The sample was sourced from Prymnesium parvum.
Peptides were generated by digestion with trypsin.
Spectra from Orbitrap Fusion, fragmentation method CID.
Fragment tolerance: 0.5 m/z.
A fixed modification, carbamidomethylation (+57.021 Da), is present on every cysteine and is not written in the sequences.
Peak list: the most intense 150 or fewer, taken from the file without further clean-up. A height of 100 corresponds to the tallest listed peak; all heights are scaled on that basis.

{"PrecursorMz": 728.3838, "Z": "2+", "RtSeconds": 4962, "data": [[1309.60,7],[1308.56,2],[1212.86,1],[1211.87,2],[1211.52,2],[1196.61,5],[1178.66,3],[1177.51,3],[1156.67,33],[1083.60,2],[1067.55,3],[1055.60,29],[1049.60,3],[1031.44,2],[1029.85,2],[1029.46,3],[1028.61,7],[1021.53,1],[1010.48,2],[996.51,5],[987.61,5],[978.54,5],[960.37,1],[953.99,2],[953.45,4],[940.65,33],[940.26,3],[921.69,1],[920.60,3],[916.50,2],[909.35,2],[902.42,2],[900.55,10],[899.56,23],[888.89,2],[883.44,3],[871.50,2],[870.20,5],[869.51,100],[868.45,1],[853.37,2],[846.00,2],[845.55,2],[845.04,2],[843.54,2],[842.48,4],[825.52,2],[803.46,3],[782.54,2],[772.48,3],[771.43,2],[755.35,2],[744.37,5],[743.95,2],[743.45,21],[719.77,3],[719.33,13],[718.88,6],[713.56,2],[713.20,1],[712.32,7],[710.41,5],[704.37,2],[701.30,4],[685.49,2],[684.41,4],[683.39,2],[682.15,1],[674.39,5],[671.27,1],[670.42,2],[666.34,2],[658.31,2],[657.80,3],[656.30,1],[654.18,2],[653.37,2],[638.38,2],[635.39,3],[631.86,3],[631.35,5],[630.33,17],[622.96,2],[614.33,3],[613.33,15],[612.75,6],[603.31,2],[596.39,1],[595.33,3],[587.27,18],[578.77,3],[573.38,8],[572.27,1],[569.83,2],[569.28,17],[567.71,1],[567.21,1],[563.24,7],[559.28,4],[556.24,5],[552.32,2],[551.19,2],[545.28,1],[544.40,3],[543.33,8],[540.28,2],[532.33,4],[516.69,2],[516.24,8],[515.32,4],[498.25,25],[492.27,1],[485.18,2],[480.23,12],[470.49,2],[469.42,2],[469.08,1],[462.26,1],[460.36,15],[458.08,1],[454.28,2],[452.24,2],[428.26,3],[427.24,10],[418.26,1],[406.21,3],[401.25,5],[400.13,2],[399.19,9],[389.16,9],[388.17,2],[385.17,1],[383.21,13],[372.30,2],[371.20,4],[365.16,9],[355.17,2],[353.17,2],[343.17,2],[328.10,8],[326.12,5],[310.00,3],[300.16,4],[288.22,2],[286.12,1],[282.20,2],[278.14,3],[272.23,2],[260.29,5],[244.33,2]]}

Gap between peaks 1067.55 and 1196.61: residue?
The step is 129.06; glutamate (E) has residue mass 129.04 and matches it.

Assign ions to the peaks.
y_2: 260.29
b_3-H2O: 282.20
b_3: 300.16
y_3-H2O: 371.20
b_4-H2O: 383.21
y_3: 389.16
b_4: 401.25
y_4: 460.36
b_5-H2O: 498.25
b_5: 516.24
a_6: 559.28
b_6-H2O: 569.28
y_5: 573.38
b_6: 587.27
b_7-H2O: 666.34
precursor-H2O 2+: 719.33
y_7: 772.48
y_8: 869.51
b_9: 883.44
y_9: 940.65
b_10-H2O: 978.54
b_10: 996.51
b_11-H2O: 1049.60
y_10: 1055.60
b_11: 1067.55
y_11: 1156.67
b_12-H2O: 1178.66
b_12: 1196.61
b_13: 1309.60

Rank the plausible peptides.
EGITDAPAQIAELK
Chance of being right: 99%

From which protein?
Aconitate hydratase B (AB1Y20_016560, A0AB34IB11), residues 239 to 252.